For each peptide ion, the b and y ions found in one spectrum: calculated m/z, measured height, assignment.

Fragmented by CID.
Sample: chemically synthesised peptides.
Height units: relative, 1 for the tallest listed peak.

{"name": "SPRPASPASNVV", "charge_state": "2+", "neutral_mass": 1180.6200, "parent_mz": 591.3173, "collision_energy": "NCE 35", "mz": [1064.548,997.543,965.480,851.437,841.441,764.405,744.389,693.368,673.352,596.315,586.320,547.801,532.778,509.283,499.275,489.267,483.244,426.222,418.230,382.706,347.188,341.193,331.198,298.661,217.155,185.092], "rel_int": [0.01,0.01,0.04,0.02,0.01,0.03,0.01,0.01,0.01,0.02,0.01,0.01,1.00,0.02,0.01,0.01,0.18,0.01,0.01,0.01,0.01,0.02,0.01,0.01,0.01,0.01], "annotation": ["b11","y10","b10","b9","y9","b8","y8","b7","y7","b6","y6","y11++","b11++","b5","y10++","y5","b10++","b9++","y4","b8++","b7++","b3","y3","b6++","y2","b2"]}

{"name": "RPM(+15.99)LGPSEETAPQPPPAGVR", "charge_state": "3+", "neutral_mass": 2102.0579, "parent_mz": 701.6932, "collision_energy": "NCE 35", "mz": [1410.668,1219.643,1185.557,1114.520,1090.600,1013.472,989.553,964.980,925.459,918.516,915.446,886.935,884.429,851.942,821.463,802.891,795.400,766.889,755.387,754.364,718.362,705.838,693.404,668.355,641.808,610.325,596.352,593.282,571.302,557.763,545.804,514.281,507.240,499.299,495.280,459.761,411.235,402.246,401.197,378.197,347.206,331.209,298.679,286.155,274.187,254.161,250.153], "rel_int": [0.05,0.01,0.49,0.04,0.01,0.01,0.02,0.02,0.02,0.53,0.01,0.01,0.01,0.01,0.03,0.01,0.01,0.01,0.03,0.05,0.01,0.01,0.78,0.02,0.05,0.05,0.05,0.76,0.03,0.09,0.02,0.01,0.02,0.04,0.06,1.00,0.02,0.02,0.01,0.01,0.18,0.01,0.02,0.01,0.01,0.01,0.01], "annotation": ["b13","y12","b11","b10","y11","b9","y10","b19++","y18++","y9","b18++","b17++","b8","y17++","y8","b15++","y16++","y15++","b7","b14++","y14++","b13++","y7","b6","b12++","y12++","y6","b11++","b5","b10++","y11++","b4","b9++","y5","y10++","y9++","y8++","y4","b3","b7++","y7++","y3","y6++","b5++","y2","b2","y5++"]}

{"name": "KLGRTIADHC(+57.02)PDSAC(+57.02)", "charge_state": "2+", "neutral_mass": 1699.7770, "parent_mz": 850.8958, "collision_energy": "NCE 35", "mz": [1572.689,1522.743,1459.605,1451.706,1402.584,1364.674,1249.647,1246.483,1152.594,1145.435,1032.351,992.564,961.314,855.505,846.287,786.848,761.875,740.478,730.306,726.357,709.228,701.796,682.841,669.441,625.327,623.745,576.801,573.221,556.357,549.197,496.785,481.161,455.309,452.145,428.256,337.118,299.208,250.086,242.186], "rel_int": [0.01,0.01,0.03,0.01,0.01,0.06,0.01,0.04,0.25,0.03,0.09,0.45,0.13,0.45,0.01,0.22,1.00,0.22,0.23,0.21,0.50,0.01,0.94,0.15,0.05,0.02,0.14,0.02,0.02,0.91,0.05,0.01,0.05,0.01,0.01,0.04,0.01,0.01,0.01], "annotation": ["y14","b14","y13","b13","y12","b12","b11","y11","b10","y10","y9","b9","y8","b8","y7","y14++","b14++","b7","y13++","b13++","y6","y12++","b12++","b6","b11++","y11++","b10++","y10++","b5","y5","b9++","y8++","b4","y4","b8++","y3","b3","y2","b2"]}

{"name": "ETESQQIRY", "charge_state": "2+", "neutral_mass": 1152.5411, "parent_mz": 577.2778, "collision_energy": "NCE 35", "mz": [1024.506,972.474,923.458,816.373,794.416,707.383,703.289,512.757,486.741,462.233,451.266,447.172,360.140,354.195,338.182,231.098,182.081], "rel_int": [0.01,0.03,0.07,0.13,0.16,0.10,0.04,0.01,0.21,0.04,0.30,0.01,0.02,0.01,1.00,0.02,0.07], "annotation": ["y8","b8","y7","b7","y6","y5","b6","y8++","b8++","y7++","y3","b4","b3","y5++","y2","b2","y1"]}

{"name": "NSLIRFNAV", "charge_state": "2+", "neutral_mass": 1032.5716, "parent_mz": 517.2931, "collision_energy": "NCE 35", "mz": [919.536,916.500,845.463,832.504,731.420,719.420,606.336,584.352,460.272,458.754,450.235,428.250,423.235,416.756,366.214,360.214,315.166,303.166,202.082,189.123], "rel_int": [0.01,0.09,0.14,0.29,0.06,0.67,0.40,0.14,0.05,0.84,1.00,0.19,0.03,0.06,0.01,0.01,0.43,0.03,0.13,0.06], "annotation": ["y8","b8","b7","y7","b6","y6","y5","b5","y8++","b8++","y4","b4","b7++","y7++","b6++","y6++","b3","y3","b2","y2"]}